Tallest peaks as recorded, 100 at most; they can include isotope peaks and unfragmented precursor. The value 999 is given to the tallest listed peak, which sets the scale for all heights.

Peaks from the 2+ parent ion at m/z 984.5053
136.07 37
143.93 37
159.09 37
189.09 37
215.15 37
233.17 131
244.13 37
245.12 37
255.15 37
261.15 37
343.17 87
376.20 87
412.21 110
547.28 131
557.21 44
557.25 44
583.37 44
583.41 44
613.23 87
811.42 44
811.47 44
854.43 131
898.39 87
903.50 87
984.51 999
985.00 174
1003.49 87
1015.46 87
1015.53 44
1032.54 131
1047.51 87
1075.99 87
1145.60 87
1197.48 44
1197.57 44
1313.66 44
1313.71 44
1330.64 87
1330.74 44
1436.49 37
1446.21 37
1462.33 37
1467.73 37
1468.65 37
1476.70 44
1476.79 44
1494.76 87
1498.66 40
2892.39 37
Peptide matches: {"FIDVYNAIEDIKANTNK": 0.90}
Mods: none
Formula: C88H138N22O29
Calculated monoisotopic mass: 1967.0000 Da
Error: -2.0 ppm
Bonds covered: 5 of 16
Measured neutral mass: 1966.996 Da
Order not fixed by the main ion series: F1-A7, D10-K12, A13-T15, N16-K17
Fragment ions: y2 (261.15), y5 (547.28), y8 (903.50), y9 (1032.54), y10 (1145.60), b15 2+ (854.43), y2-NH3 (244.13), y12-NH3 (1313.66), y13-NH3 (1476.70), b9-H2O (1047.51), a2 (233.17), precursor 2+ (984.51), immonium Y (136.07), precursor 2+ 13C (985.00)

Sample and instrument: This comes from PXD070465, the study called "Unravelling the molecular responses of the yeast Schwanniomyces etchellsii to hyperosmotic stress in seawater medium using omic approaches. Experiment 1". Sample conditions: organism: Schwanniomyces etchellsii; strain: CECT 11406; material: yeast cells. The digestion used trypsin. Mass spectrometer used: TripleTOF 6600+.